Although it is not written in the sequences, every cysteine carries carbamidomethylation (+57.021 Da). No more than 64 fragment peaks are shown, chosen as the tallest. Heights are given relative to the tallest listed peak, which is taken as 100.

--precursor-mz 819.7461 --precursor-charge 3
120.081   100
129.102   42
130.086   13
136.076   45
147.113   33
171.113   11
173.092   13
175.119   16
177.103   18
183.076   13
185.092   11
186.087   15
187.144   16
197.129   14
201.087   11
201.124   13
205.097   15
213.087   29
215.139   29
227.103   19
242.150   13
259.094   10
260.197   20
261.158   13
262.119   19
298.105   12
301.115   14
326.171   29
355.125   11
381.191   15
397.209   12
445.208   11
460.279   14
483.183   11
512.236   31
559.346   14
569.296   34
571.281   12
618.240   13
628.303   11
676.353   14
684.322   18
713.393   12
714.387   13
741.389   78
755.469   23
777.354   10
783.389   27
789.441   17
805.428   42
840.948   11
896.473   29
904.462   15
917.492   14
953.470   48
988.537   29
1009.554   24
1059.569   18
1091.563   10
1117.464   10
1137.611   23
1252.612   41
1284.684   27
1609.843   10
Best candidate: EADGQLYAPEVFQLIVDHAWR 99%
Formula: C113H165N29O33 | Monoisotopic mass: 2456.2125 Da | Mass error: +1.6 ppm | Share of listed intensity explained: 40% | Backbone bonds with an ion: 11 of 20 | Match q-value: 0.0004 | Neutral mass: 2456.216 Da | Order not fixed by the main ion series: E1-A2, D3-Y7, P9-V11, H18-W20
Annotation: 120.081 -> F immonium, 136.076 -> Y immonium, 173.092 -> a(2), 175.119 -> y(1), 183.076 -> b(2)-H2O, 201.087 -> b(2), 298.105 -> b(3)-H2O, 301.115 -> int. DGQ, 326.171 -> int. PEV, 355.125 -> b(4)-H2O, 397.209 -> int. APEV, 483.183 -> b(5)-H2O, 569.296 -> y(4), 684.322 -> y(5), 714.387 -> int. PEVFQL, 783.389 -> y(6), 805.428 -> y(13)++, 840.948 -> y(14)++, 896.473 -> y(7), 1009.554 -> y(8), 1137.611 -> y(9), 1284.684 -> y(10), 1609.843 -> y(13)
Likely interfering peptide: RGELDGLPDLADFAAQLEEASLK, 3+, precursor 820.09. Ions: 147.113 -> y(1), 260.197 -> y(2), 571.281 -> b(5), 628.303 -> b(6), 676.353 -> y(6), 741.389 -> b(7), 917.492 -> y(8), 953.470 -> b(9), 988.537 -> y(9), 1059.569 -> y(10), 1252.612 -> b(12)

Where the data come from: The protein sample was treated with trypsin for digestion. Fragment spectra were generated by HCD and measured on Orbitrap Exploris 480.